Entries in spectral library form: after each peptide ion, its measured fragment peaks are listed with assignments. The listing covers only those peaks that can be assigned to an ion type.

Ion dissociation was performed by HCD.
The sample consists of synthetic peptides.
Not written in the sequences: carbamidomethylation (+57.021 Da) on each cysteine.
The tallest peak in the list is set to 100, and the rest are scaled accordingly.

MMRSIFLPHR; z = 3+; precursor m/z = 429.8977
110.071 7 (imm H)
120.081 48 (imm F)
158.092 5 (y1-NH3+)
173.128 8 (internal SI-CO)
175.119 49 (y1+)
183.114 5 (internal SI-H2O)
201.123 6 (internal SI)
205.119 21 (y3++)
235.118 9 (internal PH)
295.151 6 (y2-NH3+)
312.178 15 (y2+)
392.206 9 (y3-NH3+)
409.230 100 (y3+)
419.189 5 (b3+)
506.219 7 (b4+)
522.313 11 (y4+)
578.823 8 (y9++)
591.309 17 (a5+)
619.305 32 (b5+)
738.379 24 (a6+)
766.373 48 (b6+)
851.459 7 (a7+)
879.453 5 (b7+)
Confidence: 0.99

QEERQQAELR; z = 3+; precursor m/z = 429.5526
101.071 28 (a1+)
102.055 24 (imm E)
112.086 20 (imm R-NH3)
158.092 25 (y1-NH3+)
175.119 100 (y1+)
240.097 17 (b2-H2O+)
241.080 25 (b2-NH3+)
271.175 17 (y2-NH3+)
288.202 72 (y2+)
391.183 18 (b6-H2O++)
399.233 18 (y3-H2O+)
417.245 64 (y3+)
423.548 54 (parent-H2O+++)
442.242 14 (y7-NH3++)
450.753 15 (y7++)
488.283 57 (y4+)
491.221 11 (b8-H2O++)
515.278 38 (y8++)
525.244 11 (b4-H2O+)
526.223 29 (b4-NH3+)
543.249 17 (b4+)
570.795 16 (y9-H2O++)
579.797 18 (y9++)
599.315 26 (y5-NH3+)
616.340 14 (y5+)
654.285 23 (b5-NH3+)
671.307 29 (b5+)
727.372 12 (y6-NH3+)
782.344 12 (b6-NH3+)
Confidence: 0.99